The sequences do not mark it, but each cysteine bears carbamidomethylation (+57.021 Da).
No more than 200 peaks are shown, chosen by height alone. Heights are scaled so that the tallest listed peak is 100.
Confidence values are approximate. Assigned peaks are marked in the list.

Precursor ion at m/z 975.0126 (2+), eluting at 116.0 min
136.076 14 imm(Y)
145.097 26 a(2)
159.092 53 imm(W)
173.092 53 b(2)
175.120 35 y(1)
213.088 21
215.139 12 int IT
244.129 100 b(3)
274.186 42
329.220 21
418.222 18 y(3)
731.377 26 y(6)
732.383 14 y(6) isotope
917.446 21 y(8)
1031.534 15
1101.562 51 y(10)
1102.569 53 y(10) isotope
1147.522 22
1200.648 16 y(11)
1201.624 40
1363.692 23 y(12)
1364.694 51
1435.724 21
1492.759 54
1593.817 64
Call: TAAITGAYVALADAIEWGR (near certain, 99%)
PTMs: none | Monoisotopic mass: 1948.0054 Da | Cleavages seen: 9 of 18 | Order taken from the database: T1-A2, I4-A7, A10-L11, A12-D13, A14-E16, W17-G18

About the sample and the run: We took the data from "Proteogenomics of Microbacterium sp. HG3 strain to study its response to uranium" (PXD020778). The sample under study is from Microbacterium sp. The study examines the proteome of Microbacterium sp. HG3 exposed to 10 µM uranyl nitrate compared with unexposed control cultures. Samples were taken 30 min, 4 h and 24 h after exposure, and spectra were searched against a protein database derived from the strain's complete genome. Recorded for this sample: strain: HG3. Proteolysis: trypsin. The measurements were made on Q Exactive HF.